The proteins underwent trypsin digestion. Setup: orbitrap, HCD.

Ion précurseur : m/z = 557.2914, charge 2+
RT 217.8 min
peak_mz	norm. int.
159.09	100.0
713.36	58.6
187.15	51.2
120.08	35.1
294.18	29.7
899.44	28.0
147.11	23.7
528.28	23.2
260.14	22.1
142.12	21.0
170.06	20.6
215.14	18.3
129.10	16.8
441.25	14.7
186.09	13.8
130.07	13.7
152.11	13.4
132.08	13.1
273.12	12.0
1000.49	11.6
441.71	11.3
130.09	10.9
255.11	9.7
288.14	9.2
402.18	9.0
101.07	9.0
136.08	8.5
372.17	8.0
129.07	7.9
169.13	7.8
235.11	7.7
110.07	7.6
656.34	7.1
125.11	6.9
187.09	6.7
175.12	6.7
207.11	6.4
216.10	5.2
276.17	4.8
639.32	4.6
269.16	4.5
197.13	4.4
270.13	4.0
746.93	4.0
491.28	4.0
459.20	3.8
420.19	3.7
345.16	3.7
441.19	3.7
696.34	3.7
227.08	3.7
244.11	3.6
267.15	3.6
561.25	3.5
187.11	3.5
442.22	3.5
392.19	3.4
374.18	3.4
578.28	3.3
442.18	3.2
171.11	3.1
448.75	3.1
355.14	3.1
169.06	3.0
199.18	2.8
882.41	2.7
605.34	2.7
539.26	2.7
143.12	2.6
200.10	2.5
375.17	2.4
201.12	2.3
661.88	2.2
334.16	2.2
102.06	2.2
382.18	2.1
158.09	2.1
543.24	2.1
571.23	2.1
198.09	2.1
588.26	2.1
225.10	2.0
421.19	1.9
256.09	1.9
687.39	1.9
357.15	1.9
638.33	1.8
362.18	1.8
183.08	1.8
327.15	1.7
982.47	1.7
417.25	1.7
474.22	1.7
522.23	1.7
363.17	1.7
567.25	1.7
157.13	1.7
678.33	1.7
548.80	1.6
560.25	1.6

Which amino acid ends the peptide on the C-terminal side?
Lysine, symbol K.

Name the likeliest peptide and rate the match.
  LTWGQSFFK (confident)

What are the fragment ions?
159.09 imm W
713.36 y6
187.15 a2
120.08 imm F
294.18 y2
899.44 y7
147.11 y1
528.28 y4
260.14 TW-CO internal
215.14 b2
129.10 y1-H2O
441.25 y3
186.09 GQ internal
273.12 GQS internal
1000.49 y8
441.71 y7-NH3++
130.09 y1-NH3
255.11 GQS-H2O internal
288.14 TW internal
101.07 imm Q
372.17 WGQ internal
235.11 SF internal
656.34 y5
207.11 SF-CO internal
216.10 QS internal
276.17 y2-H2O
639.32 y5-NH3
197.13 b2-H2O
270.13 TW-H2O internal
459.20 WGQS internal
420.19 GQSF internal
345.16 TWG internal
696.34 y6-NH3
244.11 WG internal
882.41 y7-NH3
382.18 SFF internal
158.09 GQ-CO internal
198.09 QS-H2O internal
638.33 y5-H2O
327.15 TWG-H2O internal
363.17 QSF internal

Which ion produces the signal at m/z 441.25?
Ion y3 is the peak at m/z 441.25: the last 3 residues (FFK), charge 1+.

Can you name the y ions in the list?
y1, y2, y3, y4, y5, y6, y7 and y8.